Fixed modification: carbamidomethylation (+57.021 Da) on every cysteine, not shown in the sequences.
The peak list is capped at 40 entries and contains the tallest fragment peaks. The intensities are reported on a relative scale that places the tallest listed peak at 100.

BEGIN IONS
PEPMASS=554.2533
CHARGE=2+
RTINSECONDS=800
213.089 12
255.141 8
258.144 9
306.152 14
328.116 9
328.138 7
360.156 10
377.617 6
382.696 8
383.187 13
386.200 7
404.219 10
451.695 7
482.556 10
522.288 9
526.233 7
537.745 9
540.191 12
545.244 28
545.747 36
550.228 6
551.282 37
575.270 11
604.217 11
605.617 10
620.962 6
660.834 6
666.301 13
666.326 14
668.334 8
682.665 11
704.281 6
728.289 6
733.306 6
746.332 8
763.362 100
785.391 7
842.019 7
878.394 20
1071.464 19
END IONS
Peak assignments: y3 at 404.219 | y4 at 551.282 | y5 at 666.301 | y6 at 763.362 | y7 at 878.394 | b6 at 704.281 | y2-NH3 at 258.144 | y3-H2O at 386.200 | y6-NH3 at 746.332 | b2-NH3 at 213.089 | b3-NH3 at 328.116 | b5-NH3 at 540.191 | p-H2O²⁺ at 545.244 | p-NH3²⁺ at 545.747 | int. PDF at 360.156
Rank 1: QTDPDFEQK
Match confidence: 0.99
Calculated mass: 1106.4880 Da
Intensity explained: 59%
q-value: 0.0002
Neutral mass: 1106.492 Da
Order not fixed by the main ion series: Q1-T2, E7-K9

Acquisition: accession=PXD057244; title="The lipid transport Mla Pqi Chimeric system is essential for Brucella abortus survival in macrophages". The analysed material came from Brucella abortus. Recorded for this sample: material: cell lysate; extract: Strep-tag affinity pull-down of MpcA (MagStrep XT beads). The proteins had been digested by trypsin. The mass spectrometer was timsTOF Pro.